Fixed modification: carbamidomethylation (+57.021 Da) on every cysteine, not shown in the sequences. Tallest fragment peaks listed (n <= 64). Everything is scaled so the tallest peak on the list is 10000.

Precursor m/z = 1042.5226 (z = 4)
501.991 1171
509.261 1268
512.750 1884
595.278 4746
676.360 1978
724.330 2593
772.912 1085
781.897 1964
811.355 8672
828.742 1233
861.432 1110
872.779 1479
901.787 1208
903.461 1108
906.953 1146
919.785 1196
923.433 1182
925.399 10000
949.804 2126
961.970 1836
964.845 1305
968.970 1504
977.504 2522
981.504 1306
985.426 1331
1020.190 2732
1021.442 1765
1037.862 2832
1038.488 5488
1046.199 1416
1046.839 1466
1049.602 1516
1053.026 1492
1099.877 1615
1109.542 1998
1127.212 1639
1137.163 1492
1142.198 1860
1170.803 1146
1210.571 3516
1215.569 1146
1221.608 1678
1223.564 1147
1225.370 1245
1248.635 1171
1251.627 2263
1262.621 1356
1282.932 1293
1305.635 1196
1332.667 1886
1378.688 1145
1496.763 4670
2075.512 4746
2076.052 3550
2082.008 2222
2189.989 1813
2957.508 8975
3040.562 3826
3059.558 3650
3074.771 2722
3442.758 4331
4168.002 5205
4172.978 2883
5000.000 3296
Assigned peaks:
ion	m/z
y5	595.278
y6	724.330
y7	811.355
y8	925.399
b29³⁺	1020.190
y9-NH3	1021.442
y9	1038.488
y10	1109.542
y11	1210.571
b23²⁺	1251.627
y12-H2O	1305.635
b13-NH3	1332.667
b26-NH3²⁺	1378.688
b14	1496.763
b28	2957.508
b29-H2O	3040.562
Candidates, best first:
1. AALPSHVVTMLDNFPTNLHPMSQLSAAITALNSESN(deam)FAR | toss-up
Neutral mass: 4166.061 Da

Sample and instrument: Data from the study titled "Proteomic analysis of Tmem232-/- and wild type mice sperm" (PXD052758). The sample material stems from Mus musculus. Sample details: material: sperm from caudal epididymis; time: 8 weeks old; multiplexed genotypes: Tmem232 knockout and wild type. Protease: trypsin. Measured on timsTOF Pro. These are deconvoluted peaks, so an ion of higher charge, the precursor included, can appear at its 1+ m/z.